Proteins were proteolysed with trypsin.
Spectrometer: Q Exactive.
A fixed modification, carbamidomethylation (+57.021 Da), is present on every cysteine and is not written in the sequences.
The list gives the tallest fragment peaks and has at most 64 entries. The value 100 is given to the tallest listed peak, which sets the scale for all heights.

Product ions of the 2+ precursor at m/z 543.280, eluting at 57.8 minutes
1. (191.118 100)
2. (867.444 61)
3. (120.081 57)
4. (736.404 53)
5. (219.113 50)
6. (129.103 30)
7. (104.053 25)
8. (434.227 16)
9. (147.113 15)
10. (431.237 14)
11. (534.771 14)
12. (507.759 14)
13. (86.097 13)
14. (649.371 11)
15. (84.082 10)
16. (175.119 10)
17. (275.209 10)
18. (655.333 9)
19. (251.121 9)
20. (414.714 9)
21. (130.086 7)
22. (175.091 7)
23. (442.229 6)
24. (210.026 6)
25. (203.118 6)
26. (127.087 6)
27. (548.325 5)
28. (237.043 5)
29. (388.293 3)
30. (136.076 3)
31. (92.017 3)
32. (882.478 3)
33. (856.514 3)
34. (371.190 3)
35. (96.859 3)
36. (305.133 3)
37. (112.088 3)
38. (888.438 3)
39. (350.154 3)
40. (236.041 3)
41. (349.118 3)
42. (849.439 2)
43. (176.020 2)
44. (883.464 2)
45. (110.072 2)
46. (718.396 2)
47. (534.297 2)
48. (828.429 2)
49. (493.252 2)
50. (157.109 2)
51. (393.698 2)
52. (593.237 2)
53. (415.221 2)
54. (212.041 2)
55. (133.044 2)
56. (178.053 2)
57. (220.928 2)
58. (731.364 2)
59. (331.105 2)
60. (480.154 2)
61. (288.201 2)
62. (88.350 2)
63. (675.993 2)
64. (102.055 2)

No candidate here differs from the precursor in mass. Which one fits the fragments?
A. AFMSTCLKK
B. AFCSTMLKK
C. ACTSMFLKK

(A)
The b and y ions that match come to 11 for A, 7 for B and 4 for C.

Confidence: 0.99
Fragment matches:
147.11 y1
275.21 y2
388.29 y3
548.33 y4
649.37 y5
736.40 y6
867.44 y7
434.23 y7^2+
507.76 y8^2+
219.11 b2
350.15 b3
129.10 y1-H2O
130.09 y1-NH3
718.40 y6-H2O
849.44 y7-H2O
191.12 a2
534.77 precursor-NH3^2+
331.11 int(STC-H2O)
349.12 int(STC)
84.08 immonium K-NH3
86.10 immonium L/I
104.05 immonium M
120.08 immonium F
133.04 immonium C(cam)